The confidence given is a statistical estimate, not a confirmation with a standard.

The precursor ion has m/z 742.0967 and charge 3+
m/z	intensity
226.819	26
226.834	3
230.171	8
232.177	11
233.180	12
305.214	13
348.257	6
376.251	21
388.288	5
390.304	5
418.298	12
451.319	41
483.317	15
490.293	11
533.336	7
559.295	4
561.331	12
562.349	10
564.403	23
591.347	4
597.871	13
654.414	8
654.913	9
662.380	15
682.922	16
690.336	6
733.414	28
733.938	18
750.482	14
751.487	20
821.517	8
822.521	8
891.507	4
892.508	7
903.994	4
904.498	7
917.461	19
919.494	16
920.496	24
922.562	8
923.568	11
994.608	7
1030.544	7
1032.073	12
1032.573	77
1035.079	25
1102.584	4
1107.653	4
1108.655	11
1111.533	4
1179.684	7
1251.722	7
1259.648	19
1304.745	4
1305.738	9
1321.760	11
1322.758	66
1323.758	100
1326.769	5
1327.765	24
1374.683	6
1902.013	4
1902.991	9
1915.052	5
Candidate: (+304.21)-IK(+304.21)DGTALGVAMANAAGR
Certainty: 99%
Lower-ranked matches: none
Mods: a TMTpro tag on the N-terminus and a TMTpro tag on K2
Molecular formula: C83[13C]14H168N24[15N]4O28S
Calculated mass: 2223.2655 Da
Error: +1.3 ppm
Explained intensity: 18%
Bonds covered: 9 of 16
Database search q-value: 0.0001
Source protein: VWFA domain-containing protein (batA, Q6MJI3)
Precursor neutral mass: 2223.268 Da
Matched peaks:
226.819	26	?
226.834	3	?
230.171	8	?
232.177	11	?
233.180	12	?
305.214	13	intact tag
348.257	6	?
376.251	21	?
388.288	5	?
390.304	5	a1
418.298	12	b1
451.319	41	?
483.317	15	b3++
490.293	11	?
533.336	7	?
559.295	4	y6
561.331	12	?
562.349	10	b5++
564.403	23	?
591.347	4	?
597.871	13	b6++
654.414	8	b7++
654.913	9	b7++ 13C
662.380	15	?
682.922	16	b8++
690.336	6	y7
733.414	28	?
733.938	18	?
750.482	14	?
751.487	20	?
821.517	8	?
822.521	8	?
891.507	4	?
892.508	7	?
903.994	4	y16++
904.498	7	y16++ 13C
917.461	19	y10
919.494	16	?
920.496	24	?
922.562	8	?
923.568	11	?
994.608	7	?
1030.544	7	y11
1032.073	12	?
1032.573	77	?
1035.079	25	?
1102.584	4	?
1107.653	4	?
1108.655	11	?
1111.533	4	?
1179.684	7	?
1251.722	7	?
1259.648	19	y14
1304.745	4	?
1305.738	9	?
1321.760	11	?
1322.758	66	?
1323.758	100	?
1326.769	5	?
1327.765	24	?
1374.683	6	y15
1902.013	4	?
1902.991	9	?
1915.052	5	?
Probably co-isolated: (+304.21)-ANATAWLK(+304.21)/2 at m/z 741.95, with y1 451.319, b2 490.293, b3 561.331, y2 564.403, b4 662.380, b5 733.414, y3 750.482, y4 821.517, b6 919.494, y5 922.562, b7 1032.573, y7 1107.653

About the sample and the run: This sample is of Bdellovibrio bacteriovorus HD100 origin. Proteins were cut into peptides with trypsin. MS instrument: Orbitrap Fusion Lumos.